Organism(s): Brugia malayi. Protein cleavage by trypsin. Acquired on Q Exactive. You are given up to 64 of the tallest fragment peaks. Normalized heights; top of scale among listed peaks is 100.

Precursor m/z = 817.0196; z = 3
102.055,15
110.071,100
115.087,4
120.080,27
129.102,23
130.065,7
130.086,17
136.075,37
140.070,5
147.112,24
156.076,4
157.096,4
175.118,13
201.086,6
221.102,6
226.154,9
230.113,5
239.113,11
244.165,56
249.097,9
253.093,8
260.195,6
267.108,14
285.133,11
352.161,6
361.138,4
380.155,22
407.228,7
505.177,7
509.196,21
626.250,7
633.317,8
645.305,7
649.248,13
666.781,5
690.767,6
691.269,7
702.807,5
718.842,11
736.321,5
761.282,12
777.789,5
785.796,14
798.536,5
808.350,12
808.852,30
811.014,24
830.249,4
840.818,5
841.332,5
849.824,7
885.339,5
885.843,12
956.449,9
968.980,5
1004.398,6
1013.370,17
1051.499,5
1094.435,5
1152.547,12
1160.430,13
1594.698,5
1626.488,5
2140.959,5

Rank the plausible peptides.
(+42.01)-AEHEHDHDFHTGDAGAATTYPK (confidence 0.99)

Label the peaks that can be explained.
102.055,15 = imm E
110.071,100 = imm H
115.087,4 = unknown
120.080,27 = imm F
129.102,23 = y1-H2O
130.065,7 = unknown
130.086,17 = y1-NH3
136.075,37 = imm Y
140.070,5 = unknown
147.112,24 = y1
156.076,4 = unknown
157.096,4 = unknown
175.118,13 = unknown
201.086,6 = unknown
221.102,6 = int. HT-H2O
226.154,9 = y2-H2O
230.113,5 = unknown
239.113,11 = int. HT
244.165,56 = y2
249.097,9 = int. EH-H2O
253.093,8 = int. HD
260.195,6 = unknown
267.108,14 = int. EH
285.133,11 = int. FH
352.161,6 = a3
361.138,4 = unknown
380.155,22 = b3
407.228,7 = y3
505.177,7 = int. HDHD
509.196,21 = b4
626.250,7 = unknown
633.317,8 = unknown
645.305,7 = y13++
649.248,13 = b10++
666.781,5 = unknown
690.767,6 = b11-H2O++
691.269,7 = b11-H2O++ 13C
702.807,5 = unknown
718.842,11 = y14++
736.321,5 = y20+++
761.282,12 = b6
777.789,5 = unknown
785.796,14 = b13++
798.536,5 = unknown
808.350,12 = unknown
808.852,30 = unknown
811.014,24 = p-H2O+++
830.249,4 = unknown
840.818,5 = b15-H2O++
841.332,5 = unknown
849.824,7 = b15++
885.339,5 = b16++
885.843,12 = unknown
956.449,9 = unknown
968.980,5 = unknown
1004.398,6 = unknown
1013.370,17 = b8
1051.499,5 = y11
1094.435,5 = b20-H2O++
1152.547,12 = y12
1160.430,13 = b9
1594.698,5 = unknown
1626.488,5 = unknown
2140.959,5 = unknown